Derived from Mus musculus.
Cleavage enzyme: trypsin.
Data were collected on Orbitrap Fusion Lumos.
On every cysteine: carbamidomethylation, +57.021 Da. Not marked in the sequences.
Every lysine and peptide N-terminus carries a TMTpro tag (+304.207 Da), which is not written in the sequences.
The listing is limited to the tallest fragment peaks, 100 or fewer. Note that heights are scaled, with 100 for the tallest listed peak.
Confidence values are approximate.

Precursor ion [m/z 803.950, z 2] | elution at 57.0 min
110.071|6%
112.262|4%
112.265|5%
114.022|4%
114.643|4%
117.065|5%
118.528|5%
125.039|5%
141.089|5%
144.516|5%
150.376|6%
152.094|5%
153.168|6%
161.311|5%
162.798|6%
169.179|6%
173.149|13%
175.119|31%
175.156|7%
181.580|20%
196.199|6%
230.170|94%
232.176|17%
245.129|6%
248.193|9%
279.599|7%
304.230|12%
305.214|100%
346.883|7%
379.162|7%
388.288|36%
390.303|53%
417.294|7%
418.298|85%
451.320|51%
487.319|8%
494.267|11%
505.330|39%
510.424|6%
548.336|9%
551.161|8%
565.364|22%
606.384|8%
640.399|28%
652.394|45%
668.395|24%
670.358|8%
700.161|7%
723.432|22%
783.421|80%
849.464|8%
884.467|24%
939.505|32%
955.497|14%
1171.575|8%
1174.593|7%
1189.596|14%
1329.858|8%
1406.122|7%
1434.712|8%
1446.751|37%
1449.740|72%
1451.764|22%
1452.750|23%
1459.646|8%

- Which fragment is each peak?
  451.320 (y1), 565.364 (y2), 652.394 (y3), 723.432 (y4), 939.505 (y6), 1189.596 (y8), 418.298 (b1), 505.330 (b2), 668.395 (b3), 783.421 (b4), 884.467 (b5), 955.497 (b6), 548.336 (y2-NH3), 487.319 (b2-H2O), 390.303 (a1), 640.399 (a3), 305.214 (whole tag)

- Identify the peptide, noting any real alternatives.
  LSYN[+0.9840]TASNK
P(correct): 99%

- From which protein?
  Large ribosomal subunit protein eL34 (Rpl34, Q9D1R9), residues 11 to 19.

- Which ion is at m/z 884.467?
  The peak at m/z 884.467 belongs to b5, i.e. the first 5 residues (LSYNT), charge 1+.